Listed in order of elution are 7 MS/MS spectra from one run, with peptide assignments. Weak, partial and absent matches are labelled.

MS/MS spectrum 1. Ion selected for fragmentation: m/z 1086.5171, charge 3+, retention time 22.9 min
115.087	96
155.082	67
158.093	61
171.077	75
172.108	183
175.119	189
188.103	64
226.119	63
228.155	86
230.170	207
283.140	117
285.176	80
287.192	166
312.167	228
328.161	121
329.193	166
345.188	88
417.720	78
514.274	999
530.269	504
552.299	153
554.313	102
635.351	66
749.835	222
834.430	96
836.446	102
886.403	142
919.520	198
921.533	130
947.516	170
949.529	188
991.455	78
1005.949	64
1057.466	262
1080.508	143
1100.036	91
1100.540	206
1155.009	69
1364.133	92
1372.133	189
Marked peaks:
155.082 internal-GP
158.093 y1-NH3
171.077 internal-P(+15.99)G
175.119 y1
226.119 internal-PQ
230.170 whole tag
283.140 internal-GPQ
287.192 b1
312.167 y3-NH3
329.193 y3
514.274 y5
554.313 b4
749.835 y15²⁺
836.446 b7
886.403 y9
921.533 a8
949.529 b8
1005.949 y21²⁺
1057.466 y11
1080.508 p-H2O³⁺
1155.009 y24²⁺
1364.133 b27-NH3²⁺
1372.133 y29-H2O²⁺
Top candidate: (+229.16)-GPP(+15.99)GPQGLP(+15.99)GQPGTAGEP(+15.99)GRDGNP(+15.99)GSDGQPGR [doubtful] / (+229.16)-GPP(+15.99)GPQGLP(+15.99)GQPGTAGEP(+15.99)GRDGNPGSDGQP(+15.99)GR [doubtful]
Localization is not certain.

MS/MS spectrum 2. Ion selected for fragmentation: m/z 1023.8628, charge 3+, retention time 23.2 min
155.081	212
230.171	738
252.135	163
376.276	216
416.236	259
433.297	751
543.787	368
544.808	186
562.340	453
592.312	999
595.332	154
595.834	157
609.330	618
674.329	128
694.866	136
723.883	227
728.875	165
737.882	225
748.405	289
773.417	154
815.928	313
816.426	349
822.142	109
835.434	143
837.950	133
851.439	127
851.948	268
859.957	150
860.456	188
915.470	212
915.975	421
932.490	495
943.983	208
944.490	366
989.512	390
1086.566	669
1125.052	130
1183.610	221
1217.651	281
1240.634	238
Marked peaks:
155.081 internal-GP
230.171 whole tag
252.135 internal-GPP
376.276 y1
416.236 b2
433.297 y2
543.787 y9²⁺
544.808 b7²⁺
562.340 y3
592.312 y10²⁺
609.330 b8²⁺
674.329 b5
728.875 b11-H2O²⁺
737.882 b11²⁺
748.405 y5
815.928 b13²⁺
816.426 b13²⁺+i
835.434 y6
851.439 b14²⁺
915.470 b15²⁺
915.975 b15²⁺+i
932.490 y7
943.983 b16²⁺
944.490 b16²⁺+i
989.512 y8
1086.566 y9
1183.610 y10
1217.651 b8
1240.634 y11
Top candidate: (+229.16)-GESGNK(+229.16)GEP(+15.99)GSVGAQGPPGPSGEEGK(+229.16) [leaning]

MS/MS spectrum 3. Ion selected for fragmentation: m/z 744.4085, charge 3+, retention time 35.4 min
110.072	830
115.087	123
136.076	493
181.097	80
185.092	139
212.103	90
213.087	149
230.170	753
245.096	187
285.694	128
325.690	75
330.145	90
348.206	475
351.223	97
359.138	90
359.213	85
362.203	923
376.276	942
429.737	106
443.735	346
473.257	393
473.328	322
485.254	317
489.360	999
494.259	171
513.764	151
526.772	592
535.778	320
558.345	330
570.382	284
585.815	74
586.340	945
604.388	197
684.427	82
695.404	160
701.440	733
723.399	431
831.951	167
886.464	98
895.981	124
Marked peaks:
110.072 imm H
136.076 imm Y
185.092 internal-PD-CO
213.087 internal-PD
230.170 whole tag
351.223 y4²⁺
359.213 b1
362.203 b4²⁺
376.276 y1
443.735 b5²⁺
473.257 b2
485.254 b6-H2O²⁺
489.360 y2
494.259 b6²⁺
535.778 b7-H2O²⁺
558.345 a3
586.340 b3
604.388 y3
695.404 a4
701.440 y4
723.399 b4
886.464 b5
Top candidate: (+229.16)-ENLHYTTVADRPDIK(+229.16) picked at isotope +1 [fairly confident]

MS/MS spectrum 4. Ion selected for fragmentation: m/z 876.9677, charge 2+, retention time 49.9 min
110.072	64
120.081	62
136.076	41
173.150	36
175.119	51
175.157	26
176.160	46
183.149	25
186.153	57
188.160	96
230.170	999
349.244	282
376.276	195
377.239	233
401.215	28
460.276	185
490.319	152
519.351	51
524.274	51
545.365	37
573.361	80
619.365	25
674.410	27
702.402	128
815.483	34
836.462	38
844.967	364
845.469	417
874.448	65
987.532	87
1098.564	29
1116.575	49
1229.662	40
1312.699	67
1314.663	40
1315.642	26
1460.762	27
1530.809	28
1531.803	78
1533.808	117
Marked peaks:
120.081 imm F
230.170 whole tag
349.244 a1
376.276 y1
377.239 b1
460.276 b2-CH4SO
490.319 y2
524.274 b2
573.361 b3-CH4SO
619.365 y3
702.402 y4
815.483 b5-CH4SO
844.967 p-CH4SO²⁺
845.469 p-CH4SO²⁺+i
874.448 y6
987.532 y7
1098.564 y8-H2O
1116.575 y8
1229.662 y9
1312.699 y10-CH4SO
Top candidate: (+229.16)-FM(+15.99)IELDGT(-18.01)ENK(+229.16) [tentative] / (+229.16)-FM(+15.99)IELD(-18.01)GTENK(+229.16) [doubtful]
Localization is not certain.

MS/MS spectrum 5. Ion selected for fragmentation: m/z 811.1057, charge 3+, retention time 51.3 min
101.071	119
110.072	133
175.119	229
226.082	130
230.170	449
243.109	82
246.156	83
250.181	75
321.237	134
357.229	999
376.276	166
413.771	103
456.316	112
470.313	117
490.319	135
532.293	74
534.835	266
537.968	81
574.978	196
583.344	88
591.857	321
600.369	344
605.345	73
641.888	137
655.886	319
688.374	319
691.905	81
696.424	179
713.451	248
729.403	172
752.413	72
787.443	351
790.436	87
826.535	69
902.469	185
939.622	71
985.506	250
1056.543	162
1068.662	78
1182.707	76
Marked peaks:
101.071 imm Q
175.119 y1
230.170 whole tag
243.109 internal-NQ
246.156 y2
250.181 b2²⁺
357.229 b4²⁺
413.771 b5²⁺
470.313 b6²⁺
534.835 b7²⁺
583.344 b8-NH3²⁺
591.857 b8²⁺
655.886 b9²⁺
688.374 y6
696.424 b4-NH3
713.451 b4
787.443 y7
826.535 b5
902.469 y8
939.622 b6
985.506 y9-CH4SO
1056.543 y10-CH4SO
1068.662 b7
1182.707 b8
Top candidate: (+229.16)-IRVDILENQAM(+15.99)DVSNQLAR picked at isotope +1 [confident]

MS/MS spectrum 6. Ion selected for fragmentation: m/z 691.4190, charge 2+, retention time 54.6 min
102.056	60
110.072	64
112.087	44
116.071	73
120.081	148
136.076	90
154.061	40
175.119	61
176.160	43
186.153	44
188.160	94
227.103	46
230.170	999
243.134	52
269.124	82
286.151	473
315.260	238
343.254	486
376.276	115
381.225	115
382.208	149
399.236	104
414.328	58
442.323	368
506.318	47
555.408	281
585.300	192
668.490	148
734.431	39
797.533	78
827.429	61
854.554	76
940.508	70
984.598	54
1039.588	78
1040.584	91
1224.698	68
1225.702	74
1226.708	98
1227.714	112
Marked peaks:
102.056 imm E
112.087 imm R-NH3
175.119 y1
230.170 whole tag
243.134 internal-LE
269.124 y2-NH3
286.151 y2
315.260 a1
343.254 b1
381.225 y3-H2O
382.208 y3-NH3
399.236 y3
414.328 a2
442.323 b2
555.408 b3
585.300 y5
668.490 b4
797.533 b5
827.429 y7
854.554 b6
940.508 y8
1039.588 y9
1040.584 y9+i
Top candidate: (+229.16)-LVILEGELE(-18.01)R [fairly confident]

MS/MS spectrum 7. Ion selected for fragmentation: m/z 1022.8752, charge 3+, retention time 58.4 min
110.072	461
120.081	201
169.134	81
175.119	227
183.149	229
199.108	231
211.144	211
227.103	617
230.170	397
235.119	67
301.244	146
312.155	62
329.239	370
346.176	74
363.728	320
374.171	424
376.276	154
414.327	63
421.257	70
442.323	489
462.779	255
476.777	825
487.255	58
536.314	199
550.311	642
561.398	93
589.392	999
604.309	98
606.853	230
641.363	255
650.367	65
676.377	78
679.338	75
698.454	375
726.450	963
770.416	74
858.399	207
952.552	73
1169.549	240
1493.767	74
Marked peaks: no ion series assigned
Top candidate: unassigned

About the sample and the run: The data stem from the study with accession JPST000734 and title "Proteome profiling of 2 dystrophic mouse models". The sample originates from Mus musculus. Experimental condition: strain: C57BL/6 background; material: tibialis anterior muscle; health: mixed: healthy and Duchenne muscular dystrophy models; time: 80 weeks of age; multiplexed genotypes: wild type, mdx, mdx52 (3 mice each); fraction: IEF fraction 47. Cleaved with trypsin. MS/MS on Q Exactive, fragmentation by HCD.